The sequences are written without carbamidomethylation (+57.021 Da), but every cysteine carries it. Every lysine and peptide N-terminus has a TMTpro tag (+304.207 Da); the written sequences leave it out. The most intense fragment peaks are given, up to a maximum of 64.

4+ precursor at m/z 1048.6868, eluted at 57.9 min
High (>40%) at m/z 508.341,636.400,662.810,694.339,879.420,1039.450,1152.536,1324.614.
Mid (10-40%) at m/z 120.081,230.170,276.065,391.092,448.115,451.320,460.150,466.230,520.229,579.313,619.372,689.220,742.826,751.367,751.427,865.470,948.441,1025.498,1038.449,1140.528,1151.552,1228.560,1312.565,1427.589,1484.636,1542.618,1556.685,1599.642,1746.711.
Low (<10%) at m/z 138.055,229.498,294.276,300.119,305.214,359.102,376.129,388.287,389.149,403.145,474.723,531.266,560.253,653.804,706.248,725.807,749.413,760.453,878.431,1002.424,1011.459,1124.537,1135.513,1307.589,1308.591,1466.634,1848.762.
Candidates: not identified
Measured neutral mass: 4190.718 Da

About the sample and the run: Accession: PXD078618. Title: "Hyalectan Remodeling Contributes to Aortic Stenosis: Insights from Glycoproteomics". Species sampled: Homo sapiens. Glycoproteomic profiling of human aortic valve leaflets to study extracellular matrix and proteoglycan (hyalectan) remodeling in calcific aortic valve disease. Control valves from transplant donors were compared with noncalcified and calcified regions of diseased valves, multiplexed by TMTpro labelling with a pooled reference channel. The sample: material: aortic valve leaflet; extract: guanidine HCl extract, glycopeptide enriched (HILIC-Z); multiplexed groups: control valve, noncalcified and calcified regions of diseased valve, pooled reference. For digestion, trypsin was used. Data were collected with HCD fragmentation on Orbitrap Ascend.